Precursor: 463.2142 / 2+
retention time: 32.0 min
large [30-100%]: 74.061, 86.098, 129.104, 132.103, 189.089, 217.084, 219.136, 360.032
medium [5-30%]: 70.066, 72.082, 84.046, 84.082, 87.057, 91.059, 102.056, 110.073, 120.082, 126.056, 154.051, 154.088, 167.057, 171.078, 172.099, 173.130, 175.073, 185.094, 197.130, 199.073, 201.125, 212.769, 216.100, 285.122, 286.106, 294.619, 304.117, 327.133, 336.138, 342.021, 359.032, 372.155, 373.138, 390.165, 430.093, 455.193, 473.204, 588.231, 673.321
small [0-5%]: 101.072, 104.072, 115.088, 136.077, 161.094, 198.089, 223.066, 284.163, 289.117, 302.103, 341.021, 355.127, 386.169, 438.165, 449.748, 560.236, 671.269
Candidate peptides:
* SESSNTTSL (fair)
* SESNTSTSI (speculative)
The evidence is split between these peptides.
Observed mass: 924.414 Da
Peaks accounted for under the best match: y1 = 132.103 | y2 = 219.136 | b2 = 217.084 | b3 = 304.117 | y2-H2O = 201.125 | b2-H2O = 199.073 | b3-H2O = 286.106 | b4-H2O = 373.138 | b6-H2O = 588.231 | a2 = 189.089 | internal SS = 175.073 | internal NT-H2O = 198.089 | internal NT = 216.100 | internal SSN = 289.117 | internal SSNT = 390.165 | T immonium = 74.061 | E-H2O immonium = 84.046 | L/I immonium = 86.098 | N immonium = 87.057 | E immonium = 102.056

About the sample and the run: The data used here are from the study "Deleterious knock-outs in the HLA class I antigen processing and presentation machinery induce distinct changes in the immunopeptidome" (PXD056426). The biological material was derived from Homo sapiens. Sample conditions: strain: HAP1; material: cultured cells; extract: HLA class I immunopeptides (W6/32 immunoprecipitation). No protease was used to prepare these peptides. The fragmentation method was HCD, and the measurements were made on Q Exactive HF.